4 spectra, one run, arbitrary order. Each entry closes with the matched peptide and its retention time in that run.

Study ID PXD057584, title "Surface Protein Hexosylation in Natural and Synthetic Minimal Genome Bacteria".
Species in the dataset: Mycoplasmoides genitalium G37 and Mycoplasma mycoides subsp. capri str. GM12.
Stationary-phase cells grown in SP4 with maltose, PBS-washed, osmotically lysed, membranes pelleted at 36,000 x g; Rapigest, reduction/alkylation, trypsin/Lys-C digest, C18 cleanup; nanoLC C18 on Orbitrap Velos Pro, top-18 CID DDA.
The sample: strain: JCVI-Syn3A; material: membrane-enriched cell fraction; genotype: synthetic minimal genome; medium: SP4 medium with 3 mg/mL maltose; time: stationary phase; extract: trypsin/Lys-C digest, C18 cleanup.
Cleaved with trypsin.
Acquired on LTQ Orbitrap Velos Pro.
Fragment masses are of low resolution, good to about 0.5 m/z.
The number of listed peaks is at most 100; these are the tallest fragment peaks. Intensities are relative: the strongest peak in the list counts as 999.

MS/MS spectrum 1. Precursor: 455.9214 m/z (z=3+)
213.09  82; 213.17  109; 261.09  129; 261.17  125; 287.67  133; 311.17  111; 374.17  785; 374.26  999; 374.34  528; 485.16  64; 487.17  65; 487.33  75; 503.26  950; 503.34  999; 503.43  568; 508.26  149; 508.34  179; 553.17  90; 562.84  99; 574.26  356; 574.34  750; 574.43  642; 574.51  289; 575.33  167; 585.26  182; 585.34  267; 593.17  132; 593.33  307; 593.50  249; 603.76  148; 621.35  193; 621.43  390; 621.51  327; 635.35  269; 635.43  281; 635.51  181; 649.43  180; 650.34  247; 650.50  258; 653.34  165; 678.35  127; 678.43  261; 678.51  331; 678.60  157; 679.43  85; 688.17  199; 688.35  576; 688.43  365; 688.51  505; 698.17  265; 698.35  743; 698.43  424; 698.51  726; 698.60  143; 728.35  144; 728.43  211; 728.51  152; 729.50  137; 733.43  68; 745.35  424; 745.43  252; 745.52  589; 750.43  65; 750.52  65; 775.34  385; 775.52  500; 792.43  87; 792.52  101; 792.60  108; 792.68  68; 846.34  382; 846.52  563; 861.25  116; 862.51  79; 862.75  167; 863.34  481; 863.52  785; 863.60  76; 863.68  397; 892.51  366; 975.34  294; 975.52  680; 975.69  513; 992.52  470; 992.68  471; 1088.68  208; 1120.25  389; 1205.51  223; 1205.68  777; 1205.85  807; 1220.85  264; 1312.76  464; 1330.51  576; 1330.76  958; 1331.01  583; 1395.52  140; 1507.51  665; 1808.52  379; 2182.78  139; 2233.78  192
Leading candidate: LGHISIGNAEINK
Assignment confidence: very strong, 99%
Competing matches: n/a
Annotation: 261.09 [y2], 287.67 [y5++], 311.17 [b6++], 374.26 [y3], 485.16 [y4-H2O], 503.34 [y4], 508.34 [b5], 553.17 [b11++], 574.34 [y5], 621.43 [b6], 678.51 [b7], 688.35 [y6], 728.43 [y7-NH3], 745.52 [y7], 792.60 [b8], 863.52 [b9], 992.68 [b10]
Recorded at 56.1 min

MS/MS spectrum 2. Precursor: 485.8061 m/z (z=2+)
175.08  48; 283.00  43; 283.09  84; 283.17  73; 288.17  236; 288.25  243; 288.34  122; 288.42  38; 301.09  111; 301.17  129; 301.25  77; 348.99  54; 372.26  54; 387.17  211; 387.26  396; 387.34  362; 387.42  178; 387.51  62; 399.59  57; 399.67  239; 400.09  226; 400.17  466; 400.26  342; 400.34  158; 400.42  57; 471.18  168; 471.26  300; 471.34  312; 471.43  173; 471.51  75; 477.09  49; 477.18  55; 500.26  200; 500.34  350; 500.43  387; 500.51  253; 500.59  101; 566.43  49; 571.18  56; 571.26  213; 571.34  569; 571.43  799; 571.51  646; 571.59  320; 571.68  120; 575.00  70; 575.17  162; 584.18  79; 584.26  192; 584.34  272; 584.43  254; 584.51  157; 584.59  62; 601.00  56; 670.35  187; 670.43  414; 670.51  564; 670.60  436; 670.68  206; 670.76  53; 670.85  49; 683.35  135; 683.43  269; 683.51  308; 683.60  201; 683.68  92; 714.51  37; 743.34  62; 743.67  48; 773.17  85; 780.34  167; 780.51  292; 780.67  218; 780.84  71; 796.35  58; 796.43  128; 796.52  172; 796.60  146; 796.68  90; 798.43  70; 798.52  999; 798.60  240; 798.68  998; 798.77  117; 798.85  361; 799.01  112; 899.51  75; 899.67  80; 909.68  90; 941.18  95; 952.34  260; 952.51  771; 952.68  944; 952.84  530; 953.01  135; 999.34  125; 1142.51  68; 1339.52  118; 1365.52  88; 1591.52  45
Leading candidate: ATQVALVLR
Assignment confidence: very strong, 99%
Competing matches: n/a
Annotation: 175.08 [y1], 283.09 [b3-H2O], 288.25 [y2], 301.17 [b3], 372.26 [a4], 387.26 [y3], 400.17 [b4], 471.34 [b5], 500.43 [y4], 566.43 [b6-H2O], 571.43 [y5], 584.34 [b6], 670.51 [y6], 683.51 [b7], 780.51 [y7-H2O], 796.52 [b8], 798.52 [y7], 899.67 [y8]
Recorded at 59.0 min

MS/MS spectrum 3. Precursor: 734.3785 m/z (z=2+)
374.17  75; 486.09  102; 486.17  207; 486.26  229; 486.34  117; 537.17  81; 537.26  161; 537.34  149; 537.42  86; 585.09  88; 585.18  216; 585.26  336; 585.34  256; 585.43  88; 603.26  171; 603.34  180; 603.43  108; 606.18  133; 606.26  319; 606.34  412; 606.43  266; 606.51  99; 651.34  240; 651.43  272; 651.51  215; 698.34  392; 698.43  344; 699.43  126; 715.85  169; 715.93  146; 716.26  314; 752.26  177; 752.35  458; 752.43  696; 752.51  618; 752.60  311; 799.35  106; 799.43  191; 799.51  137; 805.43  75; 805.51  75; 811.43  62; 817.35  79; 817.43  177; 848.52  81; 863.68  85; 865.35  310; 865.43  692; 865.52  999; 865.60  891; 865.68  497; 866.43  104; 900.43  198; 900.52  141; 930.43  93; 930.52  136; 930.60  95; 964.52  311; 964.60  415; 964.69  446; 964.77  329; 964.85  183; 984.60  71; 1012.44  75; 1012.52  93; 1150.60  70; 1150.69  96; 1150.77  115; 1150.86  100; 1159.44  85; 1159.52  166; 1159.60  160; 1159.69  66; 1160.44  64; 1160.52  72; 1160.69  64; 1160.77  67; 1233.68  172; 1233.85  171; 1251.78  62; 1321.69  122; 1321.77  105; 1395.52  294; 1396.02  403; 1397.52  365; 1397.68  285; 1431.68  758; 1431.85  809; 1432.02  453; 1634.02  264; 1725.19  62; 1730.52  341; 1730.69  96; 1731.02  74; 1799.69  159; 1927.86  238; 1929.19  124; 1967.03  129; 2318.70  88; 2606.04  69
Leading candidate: ESTWVLTNYNLK
Assignment confidence: very strong, 99%
Competing matches: n/a
Annotation: 374.17 [y3], 486.26 [b4-H2O], 537.26 [y4], 585.26 [b5-H2O], 603.34 [b5], 651.43 [y5], 698.34 [b6-H2O], 716.26 [b6], 752.43 [y6], 799.43 [b7-H2O], 817.43 [b7], 848.52 [y7-NH3], 865.52 [y7], 964.69 [y8], 1150.77 [y9], 1233.68 [y10-H2O], 1251.78 [y10], 1321.69 [b11]
Recorded at 78.6 min

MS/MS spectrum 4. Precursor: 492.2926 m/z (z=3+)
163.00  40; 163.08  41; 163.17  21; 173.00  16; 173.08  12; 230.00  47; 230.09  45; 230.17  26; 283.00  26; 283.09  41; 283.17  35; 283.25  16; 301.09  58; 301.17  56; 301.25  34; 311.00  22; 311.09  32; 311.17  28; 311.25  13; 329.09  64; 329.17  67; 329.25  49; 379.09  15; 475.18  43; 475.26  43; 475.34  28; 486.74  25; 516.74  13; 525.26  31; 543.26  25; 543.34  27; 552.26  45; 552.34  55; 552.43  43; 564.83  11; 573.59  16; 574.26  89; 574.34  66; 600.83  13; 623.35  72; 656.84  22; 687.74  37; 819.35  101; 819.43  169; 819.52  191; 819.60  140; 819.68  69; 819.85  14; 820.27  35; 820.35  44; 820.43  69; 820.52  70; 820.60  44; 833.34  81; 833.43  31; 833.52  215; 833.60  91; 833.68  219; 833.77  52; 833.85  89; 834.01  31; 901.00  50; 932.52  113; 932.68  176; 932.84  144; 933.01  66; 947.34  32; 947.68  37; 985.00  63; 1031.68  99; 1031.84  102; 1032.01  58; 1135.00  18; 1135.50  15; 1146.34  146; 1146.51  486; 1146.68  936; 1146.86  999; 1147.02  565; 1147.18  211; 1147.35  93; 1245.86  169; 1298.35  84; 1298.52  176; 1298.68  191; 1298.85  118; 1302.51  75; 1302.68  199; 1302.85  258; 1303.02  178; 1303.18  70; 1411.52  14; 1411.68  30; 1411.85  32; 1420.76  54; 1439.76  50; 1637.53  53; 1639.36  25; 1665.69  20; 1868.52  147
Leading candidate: DGGVDVVPIIHLLK
Assignment confidence: very strong, 99%
Competing matches: n/a
Annotation: 173.08 [b2], 230.00 [b3], 301.17 [a4], 311.09 [b4-H2O], 329.17 [b4], 525.26 [b6-H2O], 543.34 [b6], 574.26 [y10++], 833.68 [y7], 932.68 [y8], 1031.84 [y9], 1146.86 [y10], 1245.86 [y11], 1302.85 [y12]
Recorded at 100.4 min